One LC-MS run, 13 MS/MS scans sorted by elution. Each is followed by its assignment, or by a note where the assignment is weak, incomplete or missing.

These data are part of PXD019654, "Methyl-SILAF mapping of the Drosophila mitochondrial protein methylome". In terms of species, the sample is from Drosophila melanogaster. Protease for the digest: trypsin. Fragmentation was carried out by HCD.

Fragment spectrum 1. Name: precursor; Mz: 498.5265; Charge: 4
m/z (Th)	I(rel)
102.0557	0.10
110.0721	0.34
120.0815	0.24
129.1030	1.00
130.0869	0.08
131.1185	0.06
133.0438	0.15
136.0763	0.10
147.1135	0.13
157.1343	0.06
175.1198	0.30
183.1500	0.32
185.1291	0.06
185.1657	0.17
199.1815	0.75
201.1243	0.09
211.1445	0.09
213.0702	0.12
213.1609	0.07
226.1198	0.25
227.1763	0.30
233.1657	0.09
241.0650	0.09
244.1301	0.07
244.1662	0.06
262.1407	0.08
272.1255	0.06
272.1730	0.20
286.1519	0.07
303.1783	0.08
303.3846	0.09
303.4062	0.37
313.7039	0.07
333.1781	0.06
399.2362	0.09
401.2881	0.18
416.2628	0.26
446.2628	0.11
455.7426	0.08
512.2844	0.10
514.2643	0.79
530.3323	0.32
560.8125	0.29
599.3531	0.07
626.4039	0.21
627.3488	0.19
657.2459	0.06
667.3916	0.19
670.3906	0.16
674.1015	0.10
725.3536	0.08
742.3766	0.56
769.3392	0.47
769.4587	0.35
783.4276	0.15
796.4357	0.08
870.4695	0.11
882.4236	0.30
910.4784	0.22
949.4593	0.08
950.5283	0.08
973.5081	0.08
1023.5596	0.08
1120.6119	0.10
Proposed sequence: RELDLDKPLNEHELIR picked at isotope +1
Estimated probability: 99%
Mods: none | Monoisotopic mass: 1989.0643 Da | Backbone bonds with an ion: 13 of 15
Marked peaks:
175.1198 → y1
401.2881 → y3
530.3323 → y4
667.3916 → y5
796.4357 → y6
910.4784 → y7
455.7426 → y7²⁺
1023.5596 → y8
512.2844 → y8²⁺
1120.6119 → y9
560.8125 → y9²⁺
286.1519 → b2
399.2362 → b3
514.2643 → b4
627.3488 → b5
742.3766 → b6
870.4695 → b7
725.3536 → b6-NH3
599.3531 → a5
102.0557 → imm. E
110.0721 → imm. H

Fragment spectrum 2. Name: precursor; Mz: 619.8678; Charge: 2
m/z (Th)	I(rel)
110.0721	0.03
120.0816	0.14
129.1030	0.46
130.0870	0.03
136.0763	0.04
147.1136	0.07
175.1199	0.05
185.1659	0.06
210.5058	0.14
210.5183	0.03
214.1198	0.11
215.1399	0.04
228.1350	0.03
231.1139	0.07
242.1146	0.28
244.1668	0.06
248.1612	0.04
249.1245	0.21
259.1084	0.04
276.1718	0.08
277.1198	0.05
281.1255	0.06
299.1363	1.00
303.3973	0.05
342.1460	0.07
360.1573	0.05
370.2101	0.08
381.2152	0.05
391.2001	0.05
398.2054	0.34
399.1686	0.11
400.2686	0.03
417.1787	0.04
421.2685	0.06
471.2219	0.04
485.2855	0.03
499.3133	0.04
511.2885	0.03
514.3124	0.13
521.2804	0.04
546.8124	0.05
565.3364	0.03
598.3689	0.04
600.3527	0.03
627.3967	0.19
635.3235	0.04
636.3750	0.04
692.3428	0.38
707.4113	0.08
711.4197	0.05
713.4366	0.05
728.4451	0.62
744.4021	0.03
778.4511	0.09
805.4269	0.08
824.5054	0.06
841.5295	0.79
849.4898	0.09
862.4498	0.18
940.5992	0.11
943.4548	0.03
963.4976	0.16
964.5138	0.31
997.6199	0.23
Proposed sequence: (fo)-NVGVITLNRPK
Estimated probability: 85%
Mods: formylation on the N-terminus | Monoisotopic mass: 1237.7143 Da | Backbone bonds with an ion: 9 of 10
Marked peaks:
147.1136 → y1
244.1668 → y2
400.2686 → y3
514.3124 → y4
627.3967 → y5
728.4451 → y6
841.5295 → y7
421.2685 → y7²⁺
940.5992 → y8
997.6199 → y9
499.3133 → y9²⁺
242.1146 → b2
299.1363 → b3
398.2054 → b4
511.2885 → b5
546.8124 → b10²⁺
129.1030 → y1-H2O
130.0870 → y1-NH3
711.4197 → y6-NH3
824.5054 → y7-NH3
281.1255 → b3-H2O
707.4113 → b7-H2O
214.1198 → a2
370.2101 → a4
215.1399 → int IT
228.1350 → int LN
485.2855 → int TLNR

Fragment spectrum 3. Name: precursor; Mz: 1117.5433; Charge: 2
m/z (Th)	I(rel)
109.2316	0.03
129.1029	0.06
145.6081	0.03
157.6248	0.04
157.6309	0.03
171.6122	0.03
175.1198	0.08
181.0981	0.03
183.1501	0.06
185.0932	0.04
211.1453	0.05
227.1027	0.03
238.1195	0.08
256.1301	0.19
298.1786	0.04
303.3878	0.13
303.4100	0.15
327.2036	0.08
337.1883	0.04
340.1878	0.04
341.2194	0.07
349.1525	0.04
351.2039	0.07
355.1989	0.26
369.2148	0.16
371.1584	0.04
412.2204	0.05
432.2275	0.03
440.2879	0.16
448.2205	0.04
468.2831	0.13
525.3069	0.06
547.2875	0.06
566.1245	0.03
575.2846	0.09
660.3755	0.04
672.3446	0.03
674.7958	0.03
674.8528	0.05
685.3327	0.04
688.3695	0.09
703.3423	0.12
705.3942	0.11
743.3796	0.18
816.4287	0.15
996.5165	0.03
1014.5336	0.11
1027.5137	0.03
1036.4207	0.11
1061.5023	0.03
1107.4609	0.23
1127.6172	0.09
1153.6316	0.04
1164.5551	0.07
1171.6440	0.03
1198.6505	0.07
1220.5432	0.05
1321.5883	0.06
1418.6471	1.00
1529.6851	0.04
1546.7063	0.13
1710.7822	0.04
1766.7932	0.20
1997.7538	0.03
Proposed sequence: IPSAVGYQPTLATD(-h2o)MGSMQER
Estimated probability: 50%
Competing matches: IPSAVGYQPTLAT(-h2o)DMGSMQER, 20%; IPSAVGYQPTLATDMGS(-h2o)MQER, 10%
Marked peaks, taking the likeliest candidate:
175.1198 → y1
1036.4207 → y9
1107.4609 → y10
1220.5432 → y11
1321.5883 → y12
1418.6471 → y13
1546.7063 → y14
1766.7932 → y16
211.1453 → b2
298.1786 → b3
369.2148 → b4
468.2831 → b5
525.3069 → b6
688.3695 → b7
816.4287 → b8
1014.5336 → b10
1127.6172 → b11
1198.6505 → b12
1529.6851 → y14-NH3
351.2039 → b4-H2O
996.5165 → b10-H2O
183.1501 → a2
341.2194 → a4
440.2879 → a5
660.3755 → a7
185.0932 → int PS
238.1195 → int PSA-H2O
256.1301 → int PSA
349.1525 → int GYQ
355.1989 → int PSAV
412.2204 → int PSAVG
448.2205 → int VGYQ
575.2846 → int PSAVGY

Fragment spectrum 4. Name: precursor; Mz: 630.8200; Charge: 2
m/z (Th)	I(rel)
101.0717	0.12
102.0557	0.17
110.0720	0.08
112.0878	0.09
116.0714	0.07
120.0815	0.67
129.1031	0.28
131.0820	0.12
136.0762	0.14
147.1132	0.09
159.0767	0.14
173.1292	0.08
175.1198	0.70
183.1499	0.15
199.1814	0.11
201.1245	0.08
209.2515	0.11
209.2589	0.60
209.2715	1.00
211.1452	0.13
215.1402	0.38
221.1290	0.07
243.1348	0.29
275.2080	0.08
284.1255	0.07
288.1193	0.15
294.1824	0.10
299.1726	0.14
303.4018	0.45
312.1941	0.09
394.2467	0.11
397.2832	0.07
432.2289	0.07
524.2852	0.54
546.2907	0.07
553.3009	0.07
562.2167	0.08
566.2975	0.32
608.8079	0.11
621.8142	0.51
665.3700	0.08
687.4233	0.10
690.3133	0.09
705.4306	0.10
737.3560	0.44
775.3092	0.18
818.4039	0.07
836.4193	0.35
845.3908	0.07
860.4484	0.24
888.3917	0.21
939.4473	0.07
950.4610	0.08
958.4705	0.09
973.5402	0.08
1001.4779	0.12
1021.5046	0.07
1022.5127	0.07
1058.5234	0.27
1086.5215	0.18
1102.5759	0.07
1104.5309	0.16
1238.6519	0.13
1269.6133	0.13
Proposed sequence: ELLLMDTTFR and a sodium ion in place of a proton (+21.982 Da), position not fixed by the fragments
Estimated probability: 90%
Marked peaks:
175.1198 → y1
524.2852 → y4
566.2975 → y9²⁺
243.1348 → b2
737.3560 → b6
939.4473 → b8
1086.5215 → b9
775.3092 → y6-NH3
888.3917 → y7-NH3
1001.4779 → y8-NH3
102.0557 → a1
215.1402 → a2
1058.5234 → a9
621.8142 → precursor-H2O²⁺
112.0878 → imm. R-NH3
120.0815 → imm. F

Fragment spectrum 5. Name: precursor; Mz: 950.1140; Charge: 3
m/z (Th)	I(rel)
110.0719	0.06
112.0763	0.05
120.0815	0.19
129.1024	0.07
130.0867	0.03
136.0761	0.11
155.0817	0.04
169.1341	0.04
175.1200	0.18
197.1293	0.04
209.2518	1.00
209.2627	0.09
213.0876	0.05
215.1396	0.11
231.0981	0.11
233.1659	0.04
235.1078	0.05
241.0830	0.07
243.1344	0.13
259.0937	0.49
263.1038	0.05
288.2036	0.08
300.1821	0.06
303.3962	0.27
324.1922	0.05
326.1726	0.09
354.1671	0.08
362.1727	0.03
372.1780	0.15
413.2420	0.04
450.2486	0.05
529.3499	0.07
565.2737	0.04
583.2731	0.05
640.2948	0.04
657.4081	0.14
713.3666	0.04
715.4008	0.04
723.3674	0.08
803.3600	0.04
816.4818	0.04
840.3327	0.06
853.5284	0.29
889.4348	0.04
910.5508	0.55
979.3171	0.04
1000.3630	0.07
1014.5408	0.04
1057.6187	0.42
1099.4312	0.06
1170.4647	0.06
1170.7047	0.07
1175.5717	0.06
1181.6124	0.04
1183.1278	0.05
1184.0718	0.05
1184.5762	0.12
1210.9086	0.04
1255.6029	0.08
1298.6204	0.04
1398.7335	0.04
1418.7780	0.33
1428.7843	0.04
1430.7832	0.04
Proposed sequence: ELVAVANNMHGIENALAVC(cam)C(cam)DDFQR picked at isotope +2
Estimated probability: 85%
Mods: carbamidomethylation on C19 and carbamidomethylation on C20 | Monoisotopic mass: 2845.2946 Da | Backbone bonds with an ion: 9 of 24
Marked peaks:
175.1200 → y1
450.2486 → y3
565.2737 → y4
840.3327 → y6
1000.3630 → y7
1099.4312 → y8
1170.4647 → y9
243.1344 → b2
413.2420 → b4
324.1922 → b3-H2O
215.1396 → a2
110.0719 → imm. H
120.0815 → imm. F

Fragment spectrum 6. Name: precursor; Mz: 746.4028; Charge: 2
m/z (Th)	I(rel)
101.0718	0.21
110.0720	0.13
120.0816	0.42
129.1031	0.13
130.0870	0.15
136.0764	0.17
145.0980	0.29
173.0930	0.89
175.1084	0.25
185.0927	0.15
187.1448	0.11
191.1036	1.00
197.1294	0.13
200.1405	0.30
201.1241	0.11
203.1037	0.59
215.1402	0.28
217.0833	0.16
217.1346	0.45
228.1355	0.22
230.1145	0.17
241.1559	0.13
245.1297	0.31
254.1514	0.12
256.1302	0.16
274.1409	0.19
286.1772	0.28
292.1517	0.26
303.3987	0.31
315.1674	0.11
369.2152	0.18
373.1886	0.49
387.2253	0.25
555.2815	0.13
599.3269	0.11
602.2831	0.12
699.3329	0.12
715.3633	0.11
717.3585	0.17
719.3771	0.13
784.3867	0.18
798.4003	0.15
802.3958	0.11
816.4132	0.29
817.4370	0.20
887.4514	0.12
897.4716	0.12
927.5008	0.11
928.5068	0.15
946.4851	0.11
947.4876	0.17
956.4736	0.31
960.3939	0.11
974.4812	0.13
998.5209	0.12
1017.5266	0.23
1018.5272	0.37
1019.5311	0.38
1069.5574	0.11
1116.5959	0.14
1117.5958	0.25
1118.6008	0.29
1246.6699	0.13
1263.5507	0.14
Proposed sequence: TAITDASGVASLLTTA
Estimated probability: 99%
Mods: none | Monoisotopic mass: 1490.7828 Da | Backbone bonds with an ion: 8 of 15 | Peptide ends: one end was not made by the enzyme
Marked peaks:
191.1036 → y2
292.1517 → y3
173.0930 → b2
286.1772 → b3
387.2253 → b4
816.4132 → b9
887.4514 → b10
974.4812 → b11
274.1409 → y3-H2O
369.2152 → b4-H2O
555.2815 → b6-H2O
699.3329 → b8-H2O
798.4003 → b9-H2O
956.4736 → b11-H2O
1069.5574 → b12-H2O
145.0980 → a2
946.4851 → a11
228.1355 → int GVA
315.1674 → int ASGV

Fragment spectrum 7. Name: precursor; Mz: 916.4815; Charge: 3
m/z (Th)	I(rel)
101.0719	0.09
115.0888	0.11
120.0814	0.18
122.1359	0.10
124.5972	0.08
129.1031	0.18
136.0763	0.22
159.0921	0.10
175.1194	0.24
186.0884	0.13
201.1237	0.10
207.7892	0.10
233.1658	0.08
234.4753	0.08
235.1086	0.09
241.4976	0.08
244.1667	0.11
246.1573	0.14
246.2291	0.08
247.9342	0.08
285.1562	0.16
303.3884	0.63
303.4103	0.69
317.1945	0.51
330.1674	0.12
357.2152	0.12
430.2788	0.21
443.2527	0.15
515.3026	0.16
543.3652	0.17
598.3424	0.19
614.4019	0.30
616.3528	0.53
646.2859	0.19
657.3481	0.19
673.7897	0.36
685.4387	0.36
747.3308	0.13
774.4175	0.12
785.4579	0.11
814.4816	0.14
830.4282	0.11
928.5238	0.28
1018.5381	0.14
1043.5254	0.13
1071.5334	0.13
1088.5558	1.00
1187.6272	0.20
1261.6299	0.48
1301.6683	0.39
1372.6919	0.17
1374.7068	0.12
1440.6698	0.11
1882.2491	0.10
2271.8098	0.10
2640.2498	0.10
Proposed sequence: KMAALTPGFTGADIANVC(cam)NEAALIAAR picked at isotope +1
Estimated probability: 99%
Mods: carbamidomethylation on C18 | Monoisotopic mass: 2745.3942 Da | Backbone bonds with an ion: 17 of 26
Marked peaks:
175.1194 → y1
246.1573 → y2
317.1945 → y3
430.2788 → y4
543.3652 → y5
614.4019 → y6
685.4387 → y7
814.4816 → y8
928.5238 → y9
1088.5558 → y10
1187.6272 → y11
1301.6683 → y12
515.3026 → b5
616.3528 → b6
1018.5381 → b10
1261.6299 → b13
1374.7068 → b14
1071.5334 → y10-NH3
598.3424 → b6-H2O
186.0884 → int AN
285.1562 → int ANV
357.2152 → int AALT
120.0814 → imm. F

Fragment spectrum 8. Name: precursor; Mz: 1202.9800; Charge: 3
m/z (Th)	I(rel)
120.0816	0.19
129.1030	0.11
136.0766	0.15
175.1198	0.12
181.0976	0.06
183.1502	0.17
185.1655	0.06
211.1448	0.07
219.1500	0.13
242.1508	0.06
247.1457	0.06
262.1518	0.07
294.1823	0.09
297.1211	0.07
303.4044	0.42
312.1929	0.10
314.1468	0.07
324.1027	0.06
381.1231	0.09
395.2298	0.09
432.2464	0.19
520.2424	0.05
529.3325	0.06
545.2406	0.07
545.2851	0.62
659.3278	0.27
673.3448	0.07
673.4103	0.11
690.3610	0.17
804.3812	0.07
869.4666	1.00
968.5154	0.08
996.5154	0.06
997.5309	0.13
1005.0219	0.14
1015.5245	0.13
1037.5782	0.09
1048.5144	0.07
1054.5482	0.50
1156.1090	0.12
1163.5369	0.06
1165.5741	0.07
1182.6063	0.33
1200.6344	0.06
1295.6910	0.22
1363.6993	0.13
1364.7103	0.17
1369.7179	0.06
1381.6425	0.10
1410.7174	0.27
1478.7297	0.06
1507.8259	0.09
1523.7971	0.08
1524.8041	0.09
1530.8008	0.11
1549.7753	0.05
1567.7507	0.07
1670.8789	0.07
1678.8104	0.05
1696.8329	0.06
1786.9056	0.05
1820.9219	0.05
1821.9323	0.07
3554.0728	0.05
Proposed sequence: VFNGSGKPIDKGPPILAEDFLDIQGQPINPWSR picked at isotope +1
Estimated probability: 90%
Mods: none | Monoisotopic mass: 3604.8678 Da | Backbone bonds with an ion: 17 of 32
Marked peaks:
175.1198 → y1
262.1518 → y2
545.2851 → y4
659.3278 → y5
869.4666 → y7
997.5309 → y8
1054.5482 → y9
1182.6063 → y10
1295.6910 → y11
1410.7174 → y12
1523.7971 → y13
1670.8789 → y14
247.1457 → b2
690.3610 → b7
1015.5245 → b10
1200.6344 → b12
1507.8259 → b15
968.5154 → b19²⁺
1156.1090 → b22²⁺
1165.5741 → y10-NH3
545.2406 → b6-NH3
219.1500 → a2
183.1502 → int PI-CO
211.1448 → int PI
242.1508 → int IQ
314.1468 → int QGQ
120.0816 → imm. F
1524.8041 → y13+i

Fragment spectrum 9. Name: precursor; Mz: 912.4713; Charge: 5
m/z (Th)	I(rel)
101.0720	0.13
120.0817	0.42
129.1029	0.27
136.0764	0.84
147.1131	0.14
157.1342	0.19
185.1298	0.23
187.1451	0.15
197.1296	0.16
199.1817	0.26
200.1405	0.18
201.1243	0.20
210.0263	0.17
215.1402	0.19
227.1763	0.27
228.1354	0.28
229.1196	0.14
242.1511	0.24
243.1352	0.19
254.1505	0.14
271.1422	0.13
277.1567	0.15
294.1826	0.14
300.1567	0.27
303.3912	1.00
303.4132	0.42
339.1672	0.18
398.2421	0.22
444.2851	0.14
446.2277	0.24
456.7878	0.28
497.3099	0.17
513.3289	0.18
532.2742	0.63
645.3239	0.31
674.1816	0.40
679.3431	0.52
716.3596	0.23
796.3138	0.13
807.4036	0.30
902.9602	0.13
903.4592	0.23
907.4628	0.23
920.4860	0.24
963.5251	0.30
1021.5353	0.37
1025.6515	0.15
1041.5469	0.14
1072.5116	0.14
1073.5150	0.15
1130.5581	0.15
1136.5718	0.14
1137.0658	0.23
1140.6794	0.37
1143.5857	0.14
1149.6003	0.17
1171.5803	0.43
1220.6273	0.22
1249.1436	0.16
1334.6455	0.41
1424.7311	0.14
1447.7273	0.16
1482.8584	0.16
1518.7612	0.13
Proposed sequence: LADLMERDQVYLASLETLDNGKPYSMSYNVDLPTAIKNLR picked at isotope +1
Estimated probability: 55%
Competing matches: LADLMERDQVYLASLETLDN(deam)GKPYSMSYNVDLPTAIKNLR, 35%
Marked peaks, taking the likeliest candidate:
456.7878 → y8²⁺
1025.6515 → y9
513.3289 → y9²⁺
1140.6794 → y10
1041.5469 → y18²⁺
185.1298 → b2
300.1567 → b3
1072.5116 → b9
1171.5803 → b10
1334.6455 → b11
1447.7273 → b12
1518.7612 → b13
902.9602 → y16-NH3²⁺
1137.0658 → b20-H2O²⁺
157.1342 → a2
1143.5857 → a10
101.0720 → imm. Q
136.0764 → imm. Y
903.4592 → y16-NH3²⁺+i
1073.5150 → b9+i

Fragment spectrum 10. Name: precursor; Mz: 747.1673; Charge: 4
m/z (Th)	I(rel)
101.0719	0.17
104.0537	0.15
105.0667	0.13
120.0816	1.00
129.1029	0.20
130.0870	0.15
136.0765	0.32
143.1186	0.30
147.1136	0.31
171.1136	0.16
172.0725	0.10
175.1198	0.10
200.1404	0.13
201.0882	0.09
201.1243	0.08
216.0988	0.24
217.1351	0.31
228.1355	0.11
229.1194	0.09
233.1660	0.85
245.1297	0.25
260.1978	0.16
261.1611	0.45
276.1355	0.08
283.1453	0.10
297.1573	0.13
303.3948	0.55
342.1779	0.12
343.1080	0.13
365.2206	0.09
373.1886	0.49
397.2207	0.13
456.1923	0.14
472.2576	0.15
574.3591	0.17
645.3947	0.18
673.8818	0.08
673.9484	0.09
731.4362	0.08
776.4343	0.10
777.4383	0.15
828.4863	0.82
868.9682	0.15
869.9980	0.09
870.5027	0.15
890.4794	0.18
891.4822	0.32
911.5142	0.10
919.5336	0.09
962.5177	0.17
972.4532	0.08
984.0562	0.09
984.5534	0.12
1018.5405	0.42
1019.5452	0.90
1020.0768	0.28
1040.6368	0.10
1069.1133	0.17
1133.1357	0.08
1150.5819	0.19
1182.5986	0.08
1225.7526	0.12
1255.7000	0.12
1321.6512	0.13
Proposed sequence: FLSQPFQVAEVFTGHAGKLVPLEQTIK picked at isotope +1
Estimated probability: 90%
Mods: none | Monoisotopic mass: 2983.6171 Da | Backbone bonds with an ion: 12 of 26
Marked peaks:
147.1136 → y1
260.1978 → y2
731.4362 → y6
828.4863 → y7
1040.6368 → y9
1225.7526 → y11
869.9980 → y16²⁺
919.5336 → y17²⁺
984.0562 → y18²⁺
1069.1133 → y20²⁺
1133.1357 → y21²⁺
261.1611 → b2
1018.5405 → b9
129.1029 → y1-H2O
130.0870 → y1-NH3
233.1660 → a2
373.1886 → int QPF
472.2576 → int PFQV
101.0719 → imm. Q
120.0816 → imm. F
870.5027 → y16²⁺+i
984.5534 → y18²⁺+i
1019.5452 → b9+i

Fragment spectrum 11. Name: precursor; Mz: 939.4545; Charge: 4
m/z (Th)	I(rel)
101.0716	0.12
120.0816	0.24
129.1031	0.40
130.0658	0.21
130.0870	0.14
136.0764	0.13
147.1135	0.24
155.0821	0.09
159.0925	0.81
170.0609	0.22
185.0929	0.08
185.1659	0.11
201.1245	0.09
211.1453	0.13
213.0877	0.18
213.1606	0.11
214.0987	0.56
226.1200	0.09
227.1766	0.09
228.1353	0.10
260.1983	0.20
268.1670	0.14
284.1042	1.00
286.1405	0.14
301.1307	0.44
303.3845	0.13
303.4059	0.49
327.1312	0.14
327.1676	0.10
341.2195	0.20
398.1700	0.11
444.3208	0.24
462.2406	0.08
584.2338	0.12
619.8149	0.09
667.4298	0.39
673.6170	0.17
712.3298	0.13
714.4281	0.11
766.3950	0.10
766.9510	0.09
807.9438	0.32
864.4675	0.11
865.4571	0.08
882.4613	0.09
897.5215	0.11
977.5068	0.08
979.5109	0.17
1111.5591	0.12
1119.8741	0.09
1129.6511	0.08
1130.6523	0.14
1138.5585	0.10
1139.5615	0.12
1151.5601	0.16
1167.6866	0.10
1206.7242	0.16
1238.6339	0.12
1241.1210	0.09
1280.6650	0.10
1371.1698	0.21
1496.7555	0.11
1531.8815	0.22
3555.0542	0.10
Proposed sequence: WNPDNAGEKPYMQTYEVDLREC(cam)GPMVLDALIK picked at isotope +2
Estimated probability: 75%
Competing matches: WNPDN(deam)AGEKPYMQTYEVDLREC(cam)GPMVLDALIK picked at isotope +1, 10%
Marked peaks, taking the likeliest candidate:
147.1135 → y1
260.1983 → y2
444.3208 → y4
807.9438 → y14²⁺
865.4571 → y15²⁺
979.5109 → y17²⁺
1111.5591 → y19²⁺
1241.1210 → y21²⁺
1371.1698 → y23²⁺
1151.5601 → y30³⁺
301.1307 → b2
129.1031 → y1-H2O
130.0870 → y1-NH3
284.1042 → b2-NH3
327.1312 → int NPD
398.1700 → int PDNA
584.2338 → int PDNAGE
101.0716 → imm. Q
136.0764 → imm. Y
159.0925 → imm. W

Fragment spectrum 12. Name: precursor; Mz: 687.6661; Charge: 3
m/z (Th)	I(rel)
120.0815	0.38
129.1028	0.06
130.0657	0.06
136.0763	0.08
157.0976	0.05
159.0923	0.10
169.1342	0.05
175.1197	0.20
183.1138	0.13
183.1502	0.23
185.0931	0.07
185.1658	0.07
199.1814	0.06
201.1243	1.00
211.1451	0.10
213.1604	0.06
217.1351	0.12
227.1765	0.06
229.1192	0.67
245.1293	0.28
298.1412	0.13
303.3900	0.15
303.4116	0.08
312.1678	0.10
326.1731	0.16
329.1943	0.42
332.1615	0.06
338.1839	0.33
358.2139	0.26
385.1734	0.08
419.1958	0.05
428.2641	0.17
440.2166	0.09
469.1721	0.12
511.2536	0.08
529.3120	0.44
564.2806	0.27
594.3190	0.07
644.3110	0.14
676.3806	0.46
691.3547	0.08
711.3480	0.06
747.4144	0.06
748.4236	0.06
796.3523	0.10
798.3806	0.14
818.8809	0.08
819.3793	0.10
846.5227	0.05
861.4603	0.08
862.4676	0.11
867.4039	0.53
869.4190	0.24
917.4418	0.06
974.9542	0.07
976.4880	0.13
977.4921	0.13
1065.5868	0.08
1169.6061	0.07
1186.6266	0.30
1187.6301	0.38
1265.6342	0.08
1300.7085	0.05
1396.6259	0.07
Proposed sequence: LDVPSFDWPIASFPEYR + a sodium ion in place of a proton (+21.982 Da) (site open)
Estimated probability: 90%
Marked peaks:
175.1197 → y1
338.1839 → y2
564.2806 → y4
711.3480 → y5
798.3806 → y6
869.4190 → y7
1265.6342 → y10
818.8809 → y13²⁺
867.4039 → y14²⁺
229.1192 → b2
796.3523 → b7
201.1243 → a2
157.0976 → int PS-CO
183.1502 → int PI-CO
185.0931 → int PS
211.1451 → int PI
217.1351 → int FP-CO
245.1293 → int FP
332.1615 → int PSF
469.1721 → int PSFD(na)
120.0815 → imm. F
136.0763 → imm. Y
159.0923 → imm. W
819.3793 → y13²⁺+i

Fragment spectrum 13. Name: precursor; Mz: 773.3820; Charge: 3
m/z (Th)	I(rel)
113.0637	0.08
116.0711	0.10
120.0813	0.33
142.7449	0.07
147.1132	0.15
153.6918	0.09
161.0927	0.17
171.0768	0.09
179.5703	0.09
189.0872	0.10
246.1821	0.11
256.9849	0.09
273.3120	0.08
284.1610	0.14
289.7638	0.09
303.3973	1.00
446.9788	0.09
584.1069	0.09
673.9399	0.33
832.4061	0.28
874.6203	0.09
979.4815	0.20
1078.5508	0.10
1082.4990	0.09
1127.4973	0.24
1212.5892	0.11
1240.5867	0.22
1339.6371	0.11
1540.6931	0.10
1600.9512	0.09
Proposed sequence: STLTDMAIASGGIVFGDDADLVK + a sodium ion in place of a proton (+21.982 Da) (site open)
Estimated probability: 40%
Marked peaks:
147.1132 → y1
246.1821 → y2
832.4061 → y8
979.4815 → y9
1078.5508 → y10
189.0872 → b2
1127.4973 → b12
1240.5867 → b13
171.0768 → b2-H2O
284.1610 → b3-H2O
161.0927 → a2
1212.5892 → a13
120.0813 → imm. F